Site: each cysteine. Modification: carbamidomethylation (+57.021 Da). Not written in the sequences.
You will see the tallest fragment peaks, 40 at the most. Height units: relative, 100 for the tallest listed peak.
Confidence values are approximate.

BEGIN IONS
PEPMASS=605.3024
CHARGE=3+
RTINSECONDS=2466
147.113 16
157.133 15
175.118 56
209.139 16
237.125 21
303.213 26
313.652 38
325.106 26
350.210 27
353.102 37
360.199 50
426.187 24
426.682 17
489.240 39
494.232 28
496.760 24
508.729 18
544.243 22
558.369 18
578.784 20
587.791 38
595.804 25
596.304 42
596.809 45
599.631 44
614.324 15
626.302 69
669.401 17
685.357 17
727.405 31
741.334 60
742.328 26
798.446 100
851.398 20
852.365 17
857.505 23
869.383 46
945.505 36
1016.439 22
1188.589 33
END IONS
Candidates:
1. IAGRDTLAFQDHEGQR (firm)
Modifications: none
Molecular formula: C76H120N26O26
Monoisotopic mass: 1812.8867 Da
Matched intensity: 63%
Species: Bacillus atrophaeus
Stretches of unproven order: I1-T6, G14-Q15
Peak identities: a2 = 157.133, y1 = 175.118, y5 2+ = 313.652, y3 = 360.199, y7-H2O 2+ = 426.187, y7-NH3 2+ = 426.682, y4 = 489.240, y8 2+ = 508.729, y9 2+ = 544.243, b6-H2O = 596.304, precursor-NH3 3+ = 599.631, b6 = 614.324, y5 = 626.302, b7 = 727.405, y6 = 741.334, b8 = 798.446, y7-NH3 = 852.365, y7 = 869.383, b9 = 945.505, y8 = 1016.439, b11 = 1188.589

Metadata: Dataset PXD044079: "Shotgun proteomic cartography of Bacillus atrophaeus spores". Sample: Bacillus atrophaeus ATCC 9372. Sample details: strain: ATCC 9372; material: spores; extract: SDS-PAGE single band, trypsin digest. Protease used: trypsin. Data acquired on Q Exactive HF.